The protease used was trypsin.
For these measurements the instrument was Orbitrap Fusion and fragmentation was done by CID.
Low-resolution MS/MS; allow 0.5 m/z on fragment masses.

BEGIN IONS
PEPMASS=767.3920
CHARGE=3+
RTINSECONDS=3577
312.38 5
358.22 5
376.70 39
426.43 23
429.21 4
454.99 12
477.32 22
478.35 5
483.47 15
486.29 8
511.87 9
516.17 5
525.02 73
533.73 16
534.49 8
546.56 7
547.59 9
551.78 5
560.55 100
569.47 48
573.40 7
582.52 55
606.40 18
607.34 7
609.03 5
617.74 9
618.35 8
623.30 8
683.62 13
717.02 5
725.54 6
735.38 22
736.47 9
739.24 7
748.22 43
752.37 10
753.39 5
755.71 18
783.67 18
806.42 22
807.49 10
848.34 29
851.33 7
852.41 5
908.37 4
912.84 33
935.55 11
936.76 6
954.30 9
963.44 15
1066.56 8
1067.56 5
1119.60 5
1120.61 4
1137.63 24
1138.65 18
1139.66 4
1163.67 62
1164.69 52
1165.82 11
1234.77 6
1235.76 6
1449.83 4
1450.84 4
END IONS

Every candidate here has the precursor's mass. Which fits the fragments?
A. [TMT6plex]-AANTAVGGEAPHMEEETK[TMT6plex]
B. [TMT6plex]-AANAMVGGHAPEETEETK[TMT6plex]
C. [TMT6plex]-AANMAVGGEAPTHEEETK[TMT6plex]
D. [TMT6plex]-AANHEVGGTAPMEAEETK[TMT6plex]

Candidate D, [TMT6plex]-AANHEVGGTAPMEAEETK[TMT6plex]. Counting the matched b and y ions gives 10 for A, 13 for B, 13 for C and 31 for D.

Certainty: 99%
Peak identities: y2 477.32, y3 606.40, y5 806.42, y6 935.55, y8 1163.67, y8 2+ 582.52, y12 1449.83, y12 2+ 725.54, b3 486.29, b4 623.30, b4 2+ 312.38, b5 752.37, b5 2+ 376.70, b6 2+ 426.43, b7 2+ 454.99, b8 2+ 483.47, b10 1137.63, b10 2+ 569.47, b12 2+ 683.62, b13 2+ 748.22, b14 2+ 783.67, b15 2+ 848.34, b16 2+ 912.84, b17 2+ 963.44, y1-H2O 358.22, b9-H2O 2+ 525.02, b10-H2O 1119.60, b10-H2O 2+ 560.55, b9 2+ or y7 2+ 533.73, y9 2+ or b11 2+ 617.74, y4 or b5-NH3 735.38, y2 isotope 478.35, y3 isotope 607.34, b5 isotope 753.39, y5 isotope 807.49, b10 isotope 1138.65, y8 isotope 1164.69, y12 isotope 1450.84